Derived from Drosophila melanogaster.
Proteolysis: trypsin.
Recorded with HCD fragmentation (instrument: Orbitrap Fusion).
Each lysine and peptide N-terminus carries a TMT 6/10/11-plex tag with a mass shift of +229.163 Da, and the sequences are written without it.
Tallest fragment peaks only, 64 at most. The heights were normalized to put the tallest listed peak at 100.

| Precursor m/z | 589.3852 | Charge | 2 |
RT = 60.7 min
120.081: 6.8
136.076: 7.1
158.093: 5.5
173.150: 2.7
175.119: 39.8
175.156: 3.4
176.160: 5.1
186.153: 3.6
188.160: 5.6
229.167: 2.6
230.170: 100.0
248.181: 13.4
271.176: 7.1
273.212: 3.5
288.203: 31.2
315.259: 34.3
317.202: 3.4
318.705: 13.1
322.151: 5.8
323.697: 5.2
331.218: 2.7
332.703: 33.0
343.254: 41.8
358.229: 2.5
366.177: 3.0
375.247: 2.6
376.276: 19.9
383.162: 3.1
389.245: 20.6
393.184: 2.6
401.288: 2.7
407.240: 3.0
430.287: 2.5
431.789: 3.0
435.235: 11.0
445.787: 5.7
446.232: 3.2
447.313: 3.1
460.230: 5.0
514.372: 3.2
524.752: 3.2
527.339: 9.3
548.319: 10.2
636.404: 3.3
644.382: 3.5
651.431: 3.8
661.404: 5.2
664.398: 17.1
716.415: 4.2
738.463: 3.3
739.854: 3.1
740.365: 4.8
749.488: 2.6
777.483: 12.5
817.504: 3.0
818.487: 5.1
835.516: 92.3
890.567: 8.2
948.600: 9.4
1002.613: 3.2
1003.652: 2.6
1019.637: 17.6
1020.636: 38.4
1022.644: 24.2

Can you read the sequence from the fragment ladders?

The uncharged mass of the precursor at m/z 589.3852 (2+) is 1176.756 Da.

y ladder from the C-terminus, baseline water + proton = 19.018:
y1 175.119: +156.101 = R
y2 288.203: +113.084 = L/I
y3 401.288: +113.085 = L/I
y4 514.372: +113.084 = L/I
y5 651.431: +137.059 = H
y6 738.463: +87.032 = S
y7 835.516: +97.053 = P
Delta (MH+ - last y): 342.25 = L/I with the terminal +229.16

The b series goes from the N-terminus, and its starting value is a proton (1.007):
b1 343.254: +342.247 = L/I with the terminal +229.16
b3 527.339: +184.085 = a gap (could be P + S, in either order)
b4 664.398: +137.059 = H
b5 777.483: +113.085 = L/I
b6 890.567: +113.084 = L/I
b7 1003.652: +113.085 = L/I
Taking water and the last b ion from MH+ leaves 156.10 = R

This spectrum was matched to LPSHLILR, which has a computed mass of 1176.755 Da. The ladders do not distinguish L from I.

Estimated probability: 99%
Annotated peaks: 175.119 is y1 | 288.203 is y2 | 401.288 is y3 | 514.372 is y4 | 651.431 is y5 | 738.463 is y6 | 835.516 is y7 | 343.254 is b1 | 527.339 is b3 | 664.398 is b4 | 332.703 is b4++ | 777.483 is b5 | 389.245 is b5++ | 890.567 is b6 | 445.787 is b6++ | 1003.652 is b7 | 158.093 is y1-NH3 | 271.176 is y2-NH3 | 817.504 is y7-H2O | 818.487 is y7-NH3 | 323.697 is b4-H2O++ | 315.259 is a1 | 636.404 is a4 | 749.488 is a5 | 322.151 is internal PSH | 435.235 is internal PSHL | 548.319 is internal PSHLI | 661.404 is internal PSHLIL | 230.170 is whole tag